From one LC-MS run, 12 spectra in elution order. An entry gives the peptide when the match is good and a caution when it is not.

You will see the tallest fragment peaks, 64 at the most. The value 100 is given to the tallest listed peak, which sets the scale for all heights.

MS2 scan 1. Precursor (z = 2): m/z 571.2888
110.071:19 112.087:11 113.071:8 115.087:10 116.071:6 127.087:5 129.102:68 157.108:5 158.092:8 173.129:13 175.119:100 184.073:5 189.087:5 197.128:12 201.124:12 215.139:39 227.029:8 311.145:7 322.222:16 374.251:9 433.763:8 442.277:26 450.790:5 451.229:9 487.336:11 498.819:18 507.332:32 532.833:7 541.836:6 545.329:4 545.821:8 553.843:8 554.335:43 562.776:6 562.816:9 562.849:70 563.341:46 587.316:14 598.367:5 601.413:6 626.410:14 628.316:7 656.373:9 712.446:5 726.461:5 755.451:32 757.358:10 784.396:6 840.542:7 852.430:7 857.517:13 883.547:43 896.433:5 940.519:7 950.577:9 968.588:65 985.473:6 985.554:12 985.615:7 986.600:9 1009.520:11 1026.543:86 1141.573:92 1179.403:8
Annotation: {"immonium H": 110.071, "immonium R-NH3": 112.087, "y1-H2O+": 157.108, "y1-NH3+": 158.092, "y1+": 175.119, "a2+": 201.124, "precursor-NH3++": 562.776, "y5+": 628.316, "y6+": 757.358, "y7-NH3+": 896.433, "y8-NH3+": 1009.520, "y8+": 1026.543, "precursor+": 1141.573}
Call: DLREQTHSR (confident, 99%)
Chemical formula: C45H76N18O17 | Mass error: -0.5 ppm | Source protein: Septin-8 (SEPTIN8, Q92599) | Position in protein: 287-295 | Order not fixed by the main ion series: L2-R3, Q5-S8
Likely interfering peptide: EIKERIAKR (2+), giving y3+ 374.251, y4+ 487.336, b5+ 656.373, b8+ 968.588

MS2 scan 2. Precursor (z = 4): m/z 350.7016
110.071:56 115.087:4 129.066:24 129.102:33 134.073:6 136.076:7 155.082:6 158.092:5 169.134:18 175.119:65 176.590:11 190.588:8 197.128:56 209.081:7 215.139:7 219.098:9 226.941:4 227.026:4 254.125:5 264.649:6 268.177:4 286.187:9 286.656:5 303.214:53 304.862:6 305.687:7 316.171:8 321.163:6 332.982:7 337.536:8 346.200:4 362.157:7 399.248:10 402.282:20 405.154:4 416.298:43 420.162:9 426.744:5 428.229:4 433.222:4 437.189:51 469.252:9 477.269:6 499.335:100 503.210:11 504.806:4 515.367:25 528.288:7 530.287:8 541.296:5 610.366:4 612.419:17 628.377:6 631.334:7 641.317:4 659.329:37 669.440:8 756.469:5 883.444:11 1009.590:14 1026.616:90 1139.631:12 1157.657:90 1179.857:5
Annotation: {"y1-NH3+": 158.092, "int. PV-CO": 169.134, "y1+": 175.119, "int. PV": 197.128, "a2+": 215.139, "y2-NH3+": 286.187, "y2+": 303.214, "y7+++": 304.862, "y5-H2O++": 305.687, "precursor-H2O++++": 346.200, "int. NRK": 399.248, "y3+": 402.282, "y4+": 499.335, "y8-H2O++": 504.806, "int. NRKE": 528.288, "int. MNRK": 530.287, "y5-H2O+": 610.366, "y5+": 628.377, "y6+": 756.469, "b7-H2O+": 883.444, "y8-NH3+": 1009.590, "y8+": 1026.616, "y9+": 1157.657}
Call: EIMNRKEPVKR (confident, 99%)
Chemical formula: C59H106N20O17S | Mass error: +0.5 ppm | Source protein: Rho-associated protein kinase 2 (ROCK2, O75116) | Position in protein: 1040-1050 | Order not fixed by the main ion series: E1-I2

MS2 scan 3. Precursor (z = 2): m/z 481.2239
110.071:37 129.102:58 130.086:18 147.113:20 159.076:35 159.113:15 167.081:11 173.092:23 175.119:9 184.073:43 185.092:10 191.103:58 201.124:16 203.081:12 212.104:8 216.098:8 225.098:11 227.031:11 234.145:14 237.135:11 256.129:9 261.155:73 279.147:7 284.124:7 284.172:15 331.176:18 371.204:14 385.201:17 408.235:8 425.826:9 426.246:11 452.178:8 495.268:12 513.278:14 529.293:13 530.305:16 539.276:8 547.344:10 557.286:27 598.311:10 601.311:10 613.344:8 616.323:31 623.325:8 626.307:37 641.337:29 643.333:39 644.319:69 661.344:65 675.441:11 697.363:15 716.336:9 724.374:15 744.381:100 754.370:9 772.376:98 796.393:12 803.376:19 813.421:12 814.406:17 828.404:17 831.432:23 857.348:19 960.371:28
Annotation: {"immonium H": 110.071, "y1-H2O+": 129.102, "y1-NH3+": 130.086, "y1+": 147.113, "b2+": 159.076, "y2+": 284.172, "y3+": 371.204, "y5+": 601.311, "y6+": 716.336, "y7+": 803.376}
Call: SASDVMSHK (probable, 90%)
Chemical formula: C38H64N12O15S | Mass error: -0.2 ppm | Source protein: Rab11 family-interacting protein 1 (RAB11FIP1, Q6WKZ4) | Position in protein: 268-276 | Order not fixed by the main ion series: S1-A2, V5-M6

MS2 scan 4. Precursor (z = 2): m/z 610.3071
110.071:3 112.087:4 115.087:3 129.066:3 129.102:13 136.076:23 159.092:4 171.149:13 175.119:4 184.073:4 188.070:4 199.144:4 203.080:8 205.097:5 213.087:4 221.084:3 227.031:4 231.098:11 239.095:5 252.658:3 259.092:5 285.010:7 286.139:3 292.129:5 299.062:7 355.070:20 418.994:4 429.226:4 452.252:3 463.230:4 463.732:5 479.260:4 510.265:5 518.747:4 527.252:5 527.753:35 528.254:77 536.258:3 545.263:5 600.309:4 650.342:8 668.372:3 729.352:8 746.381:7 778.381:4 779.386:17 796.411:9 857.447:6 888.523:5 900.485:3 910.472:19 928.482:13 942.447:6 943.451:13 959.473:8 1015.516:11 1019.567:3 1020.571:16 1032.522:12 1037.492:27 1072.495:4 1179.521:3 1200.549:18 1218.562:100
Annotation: {"immonium R-NH3": 112.087, "immonium W": 159.092, "y1+": 205.097, "y2+": 292.129, "b7++": 429.226, "b5+": 600.309, "b6+": 729.352, "b7+": 857.447, "a8+": 900.485, "b8-H2O+": 910.472, "b8+": 928.482, "b9+": 1015.516}
Call: REGEKEKASW (probable, 90%)
Chemical formula: C52H82N16O18 | Mass error: +0.3 ppm | Source protein: Eukaryotic translation initiation factor 3 subunit A (EIF3A, Q14152) | Position in protein: 1347-1356 | Order not fixed by the main ion series: R1-K5

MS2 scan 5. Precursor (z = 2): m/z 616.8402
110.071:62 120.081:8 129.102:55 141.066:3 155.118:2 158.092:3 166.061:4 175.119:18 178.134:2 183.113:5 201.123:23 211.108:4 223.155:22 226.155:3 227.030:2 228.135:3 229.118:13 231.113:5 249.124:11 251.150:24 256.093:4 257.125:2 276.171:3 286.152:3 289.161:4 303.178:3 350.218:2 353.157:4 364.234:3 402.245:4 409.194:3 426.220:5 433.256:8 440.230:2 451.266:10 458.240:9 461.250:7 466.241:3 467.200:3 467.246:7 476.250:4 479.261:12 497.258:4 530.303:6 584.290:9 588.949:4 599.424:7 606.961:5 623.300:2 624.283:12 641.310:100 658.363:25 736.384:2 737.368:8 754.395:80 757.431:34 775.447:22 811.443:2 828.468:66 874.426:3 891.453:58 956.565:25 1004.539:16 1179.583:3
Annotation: {"immonium F": 120.081, "y1-NH3+": 158.092, "y1+": 175.119, "a2+": 249.124, "y2-NH3+": 286.152, "y2+": 303.178, "y3+": 402.245, "b4-H2O+": 458.240, "b4+": 476.250, "y4+": 530.303, "y5+": 658.363, "y6+": 757.431, "y7-NH3+": 811.443, "y7+": 828.468, "y8+": 956.565}
Call: EFKAVQQVQR (confident, 99%)
Chemical formula: C54H89N17O16 | Mass error: -1.2 ppm | Source protein: Proteasome maturation protein (POMP, Q9Y244) | Position in protein: 82-91 | Order not fixed by the main ion series: E1-F2
Likely interfering peptide: EVLHIGSAHNR (2+), giving b2+ 229.118, y2+ 289.161, y3+ 426.220, b4+ 479.261, y4+ 497.258, y5+ 584.290, y6+ 641.310, y7+ 754.395, y8+ 891.453, y9+ 1004.539

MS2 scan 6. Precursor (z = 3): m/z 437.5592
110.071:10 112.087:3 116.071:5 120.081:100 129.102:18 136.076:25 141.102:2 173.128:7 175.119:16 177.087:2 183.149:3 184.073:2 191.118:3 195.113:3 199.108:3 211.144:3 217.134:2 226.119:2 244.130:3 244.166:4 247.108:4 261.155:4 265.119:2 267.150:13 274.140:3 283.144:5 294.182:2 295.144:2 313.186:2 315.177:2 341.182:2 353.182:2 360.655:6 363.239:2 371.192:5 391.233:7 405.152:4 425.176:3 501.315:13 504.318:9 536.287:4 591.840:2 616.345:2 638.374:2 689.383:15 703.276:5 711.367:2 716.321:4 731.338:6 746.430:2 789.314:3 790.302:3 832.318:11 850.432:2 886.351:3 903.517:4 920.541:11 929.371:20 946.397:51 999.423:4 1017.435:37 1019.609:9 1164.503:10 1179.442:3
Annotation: {"immonium H": 110.071, "immonium R-NH3": 112.087, "immonium F": 120.081, "immonium Y": 136.076, "y1+": 175.119, "a2+": 283.144, "y4+": 501.315, "y5+": 638.374}
Call: FYFNTHPTKR (probable, 90%)
Chemical formula: C62H87N17O15 | Mass error: -0.8 ppm | Source protein: Collagen alpha-3(VI) chain (COL6A3, P12111) | Position in protein: 497-506 | Order not fixed by the main ion series: F1-T5, P7-K9

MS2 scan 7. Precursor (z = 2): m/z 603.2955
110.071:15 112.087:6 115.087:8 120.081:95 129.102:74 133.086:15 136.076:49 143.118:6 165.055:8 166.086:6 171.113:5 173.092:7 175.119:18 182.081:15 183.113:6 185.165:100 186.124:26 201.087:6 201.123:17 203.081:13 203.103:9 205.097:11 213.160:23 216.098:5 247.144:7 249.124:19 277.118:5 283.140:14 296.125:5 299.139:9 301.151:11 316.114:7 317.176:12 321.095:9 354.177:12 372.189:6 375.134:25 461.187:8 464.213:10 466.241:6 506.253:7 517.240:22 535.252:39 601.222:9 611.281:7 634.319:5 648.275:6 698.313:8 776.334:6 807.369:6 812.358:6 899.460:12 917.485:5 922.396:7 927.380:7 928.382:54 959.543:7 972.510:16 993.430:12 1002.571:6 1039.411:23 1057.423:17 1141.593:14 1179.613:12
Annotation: {"immonium Y": 136.076, "y1+": 182.081, "b2+": 186.124, "b5-H2O+": 517.240, "b5+": 535.252, "b6+": 698.313}
Call: KGYGEYPTKY (probable, 90%)
Chemical formula: C57H80N12O17 | Mass error: +0.0 ppm | Source protein: TBC1 domain family member 31 (TBC1D31, Q96DN5) | Position in protein: 420-429 | Order not fixed by the main ion series: K1-G2, Y3-E5, P7-K9

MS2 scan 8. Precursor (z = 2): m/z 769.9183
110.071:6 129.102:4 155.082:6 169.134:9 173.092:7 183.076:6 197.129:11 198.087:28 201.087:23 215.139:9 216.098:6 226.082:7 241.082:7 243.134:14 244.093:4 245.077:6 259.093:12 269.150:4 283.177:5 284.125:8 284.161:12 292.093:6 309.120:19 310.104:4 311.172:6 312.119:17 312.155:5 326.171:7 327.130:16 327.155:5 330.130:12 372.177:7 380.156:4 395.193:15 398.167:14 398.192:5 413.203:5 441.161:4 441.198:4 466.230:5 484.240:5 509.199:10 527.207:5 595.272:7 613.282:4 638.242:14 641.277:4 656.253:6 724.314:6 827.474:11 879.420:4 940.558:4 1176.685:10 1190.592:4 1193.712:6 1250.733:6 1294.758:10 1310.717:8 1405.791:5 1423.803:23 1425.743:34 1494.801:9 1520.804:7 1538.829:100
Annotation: {"b2+": 245.077, "y7+": 827.474, "y8+": 940.558, "y10-NH3+": 1176.685, "b10-NH3+": 1190.592, "y10+": 1193.712, "y11+": 1294.758, "y12-H2O+": 1405.791, "y12+": 1423.803, "precursor+": 1538.829}
Call: DETPRLPQRNLSL (probable, 90%)
Chemical formula: C65H111N21O22 | Mass error: +0.5 ppm | Source protein: WAS/WASL-interacting protein family member 1 (WIPF1, O43516) | Position in protein: 329-341 | Order not fixed by the main ion series: P4-R5, P7-L13

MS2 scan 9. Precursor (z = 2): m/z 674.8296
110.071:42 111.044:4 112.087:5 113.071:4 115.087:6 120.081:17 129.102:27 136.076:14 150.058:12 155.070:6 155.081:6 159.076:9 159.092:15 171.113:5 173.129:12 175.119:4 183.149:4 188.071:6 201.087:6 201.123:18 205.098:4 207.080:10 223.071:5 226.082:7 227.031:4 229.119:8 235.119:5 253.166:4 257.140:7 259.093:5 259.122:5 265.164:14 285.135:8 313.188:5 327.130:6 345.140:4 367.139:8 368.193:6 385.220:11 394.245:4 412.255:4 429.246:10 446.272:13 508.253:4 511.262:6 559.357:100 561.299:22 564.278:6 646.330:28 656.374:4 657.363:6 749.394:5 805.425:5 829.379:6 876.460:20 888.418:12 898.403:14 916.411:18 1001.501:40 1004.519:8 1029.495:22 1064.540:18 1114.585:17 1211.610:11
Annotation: {"immonium R-NH3": 112.087, "y1+": 150.058, "y2+": 207.080, "b2-H2O+": 226.082, "b3-H2O+": 327.130, "b3+": 345.140, "y7+": 805.425, "b7+": 829.379, "y8+": 876.460, "a8+": 888.418, "b8-H2O+": 898.403, "b8+": 916.411, "a9+": 1001.501, "y9+": 1004.519, "b9+": 1029.495}
Call: (ac)-SNTQAERSIIGM (confident, 99%)
Chemical formula: C54H93N17O21S | Mass error: -0.5 ppm | Order not fixed by the main ion series: S1-T3, E6-R7

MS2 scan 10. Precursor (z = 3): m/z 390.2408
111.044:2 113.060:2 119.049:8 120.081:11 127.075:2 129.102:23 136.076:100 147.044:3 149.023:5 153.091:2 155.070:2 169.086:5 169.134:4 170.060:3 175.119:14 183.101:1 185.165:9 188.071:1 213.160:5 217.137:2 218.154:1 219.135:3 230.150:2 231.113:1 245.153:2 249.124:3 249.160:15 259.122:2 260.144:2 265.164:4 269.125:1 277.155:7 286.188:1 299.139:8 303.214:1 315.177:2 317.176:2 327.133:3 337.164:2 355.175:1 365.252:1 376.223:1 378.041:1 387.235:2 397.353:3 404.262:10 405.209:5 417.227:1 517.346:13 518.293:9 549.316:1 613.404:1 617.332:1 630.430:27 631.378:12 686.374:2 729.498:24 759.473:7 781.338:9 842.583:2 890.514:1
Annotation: {"immonium Y": 136.076, "y1+": 175.119, "int. IV-CO": 185.165, "int. IV": 213.160, "int. TK": 230.150, "y2-NH3+": 286.188, "a2+": 299.139, "y2+": 303.214, "b2+": 327.133, "y6++": 365.252, "int. YIV": 376.223, "y3-NH3+": 387.235, "y3+": 404.262, "y4+": 517.346, "y5-NH3+": 613.404, "y5+": 630.430, "y6+": 729.498, "y7+": 842.583}
Call: YYIVLITKR (confident, 99%)
Chemical formula: C57H93N13O13 | Mass error: -0.9 ppm | Source protein: Polyphosphoinositide phosphatase (FIG4, Q92562) | Position in protein: 105-113 | Order not fixed by the main ion series: none
Likely interfering peptide: YLMKILTER (3+), giving b2+ 277.155, y3+ 405.209, y4+ 518.293, y5+ 631.378, y6+ 759.473, y7+ 890.514

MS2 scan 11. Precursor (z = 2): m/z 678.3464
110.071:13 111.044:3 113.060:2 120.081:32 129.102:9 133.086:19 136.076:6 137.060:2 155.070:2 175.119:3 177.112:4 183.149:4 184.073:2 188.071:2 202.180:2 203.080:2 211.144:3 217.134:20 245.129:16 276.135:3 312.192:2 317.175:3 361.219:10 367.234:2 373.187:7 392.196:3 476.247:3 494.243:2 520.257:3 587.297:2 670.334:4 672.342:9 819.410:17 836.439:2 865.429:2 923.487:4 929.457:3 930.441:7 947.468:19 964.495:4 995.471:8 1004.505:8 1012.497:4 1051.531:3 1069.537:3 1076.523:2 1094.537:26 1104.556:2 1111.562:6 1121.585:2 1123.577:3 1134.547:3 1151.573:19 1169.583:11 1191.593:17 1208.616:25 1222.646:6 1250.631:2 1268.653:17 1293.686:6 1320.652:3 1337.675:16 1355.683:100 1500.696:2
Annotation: {"immonium F": 120.081, "a2+": 217.134, "b2+": 245.129, "int. FQ": 276.135, "y3+": 361.219, "int. PFQ": 373.187, "b3+": 392.196, "y4+": 476.247, "b4+": 520.257, "y6-NH3+": 672.342, "y7-NH3+": 819.410, "y7+": 836.439, "y8-NH3+": 947.468, "y8+": 964.495, "b8+": 995.471, "y9-NH3+": 1094.537, "y9+": 1111.562, "a9+": 1123.577, "b9-NH3+": 1134.547, "b9+": 1151.573, "y10-NH3+": 1191.593, "y10+": 1208.616, "a10+": 1222.646, "b10+": 1250.631, "precursor+": 1355.683}
Call: FPFQFGRDRVS (confident, 99%)
Chemical formula: C63H90N18O16 | Mass error: +0.0 ppm | Source protein: AT-rich interactive domain-containing protein 1A (ARID1A, O14497) | Position in protein: 1455-1465 | Order not fixed by the main ion series: F5-R7

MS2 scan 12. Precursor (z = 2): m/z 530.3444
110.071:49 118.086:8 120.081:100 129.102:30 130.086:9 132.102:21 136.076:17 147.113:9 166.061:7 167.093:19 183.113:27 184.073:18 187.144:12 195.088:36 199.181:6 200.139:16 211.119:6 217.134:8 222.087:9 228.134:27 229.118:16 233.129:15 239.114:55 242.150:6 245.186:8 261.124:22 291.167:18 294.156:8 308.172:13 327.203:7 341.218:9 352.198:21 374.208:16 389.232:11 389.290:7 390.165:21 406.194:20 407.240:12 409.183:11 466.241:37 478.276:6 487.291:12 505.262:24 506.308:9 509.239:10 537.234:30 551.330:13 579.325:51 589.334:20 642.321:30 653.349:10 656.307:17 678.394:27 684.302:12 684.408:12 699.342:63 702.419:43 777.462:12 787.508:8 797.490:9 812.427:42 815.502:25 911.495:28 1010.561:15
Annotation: {"y1+": 132.102, "immonium Y": 136.076, "y2+": 245.186, "b5+": 589.334, "b6-H2O+": 684.408, "b6+": 702.419, "a7+": 787.508, "b7-H2O+": 797.490, "b7+": 815.502}
Call: KSLPYILIL (possible, 50%); GLATFVIILL (unlikely, 20%); NLTFIIILI (unlikely, 15%)
Another sequence also explains some of the peaks.

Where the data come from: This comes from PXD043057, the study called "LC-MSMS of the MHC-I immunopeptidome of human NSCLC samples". Organism of origin: Homo sapiens. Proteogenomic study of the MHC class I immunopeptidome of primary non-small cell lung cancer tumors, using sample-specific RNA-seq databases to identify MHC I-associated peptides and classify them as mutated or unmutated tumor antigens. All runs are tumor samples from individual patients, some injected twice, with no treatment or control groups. Protease digestion: not performed. MS instrument: orbitrap.